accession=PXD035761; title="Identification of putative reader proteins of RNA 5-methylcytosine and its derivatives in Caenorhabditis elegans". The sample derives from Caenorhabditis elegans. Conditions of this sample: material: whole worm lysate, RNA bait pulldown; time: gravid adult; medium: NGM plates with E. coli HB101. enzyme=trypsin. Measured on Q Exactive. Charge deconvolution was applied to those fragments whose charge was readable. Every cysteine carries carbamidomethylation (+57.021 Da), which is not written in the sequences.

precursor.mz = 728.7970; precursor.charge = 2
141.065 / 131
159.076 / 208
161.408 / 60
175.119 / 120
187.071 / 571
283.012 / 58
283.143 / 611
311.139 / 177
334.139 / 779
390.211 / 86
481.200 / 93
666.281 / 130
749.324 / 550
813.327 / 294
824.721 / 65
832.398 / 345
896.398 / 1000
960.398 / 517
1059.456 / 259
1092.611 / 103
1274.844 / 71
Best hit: GEFYFM[Oxidation]EM[Oxidation]NTR
Confidence: near certain, 99%
Calculated monoisotopic mass: 1455.5799 Da
Error: -0.3 ppm
Backbone bonds with an ion: 7 of 10
Species: Caenorhabditis elegans
Stretches of unproven order: G1-E2, E7-M8, N9-T10
What each peak is: y1 at 175.119 | y3 at 390.211 | y5 at 666.281 | y6 at 813.327 | y7 at 960.398 | b2 at 187.071 | b3 at 334.139 | y6-CH4SO at 749.324 | y7-CH4SO at 896.398 | y8-CH4SO at 1059.456 | a2 at 159.076 | int(FY-CO) at 283.143 | int(FY) at 311.139